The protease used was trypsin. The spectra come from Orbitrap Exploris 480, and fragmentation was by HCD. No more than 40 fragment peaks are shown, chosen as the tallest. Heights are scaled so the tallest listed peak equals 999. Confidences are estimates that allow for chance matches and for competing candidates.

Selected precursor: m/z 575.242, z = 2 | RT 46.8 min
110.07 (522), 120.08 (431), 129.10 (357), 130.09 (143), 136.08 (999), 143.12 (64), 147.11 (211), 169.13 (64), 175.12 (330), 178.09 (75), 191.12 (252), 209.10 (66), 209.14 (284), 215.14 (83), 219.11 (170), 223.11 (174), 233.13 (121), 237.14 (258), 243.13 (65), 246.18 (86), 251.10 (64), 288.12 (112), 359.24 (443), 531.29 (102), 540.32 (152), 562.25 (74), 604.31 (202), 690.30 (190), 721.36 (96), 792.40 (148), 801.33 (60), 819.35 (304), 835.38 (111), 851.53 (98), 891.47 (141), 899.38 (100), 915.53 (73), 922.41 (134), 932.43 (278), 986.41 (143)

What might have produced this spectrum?
YSDEFM(+15.99)DVK (confidence 99%)

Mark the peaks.
120.08 → imm. F
129.10 → y1-H2O+
130.09 → y1-NH3+
136.08 → imm. Y
147.11 → y1+
223.11 → a2+
246.18 → y2+
251.10 → b2+
835.38 → y7-CH4SO+
899.38 → y7+
922.41 → y8-CH4SO+
986.41 → y8+

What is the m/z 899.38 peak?
Ion y7+ is the peak at m/z 899.38: the last 7 residues (DEFMDVK), charge 1+.

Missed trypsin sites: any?
Missed cleavages: none.

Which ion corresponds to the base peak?
For m/z 136.08, the assignment is imm. Y: the immonium ion of tyrosine.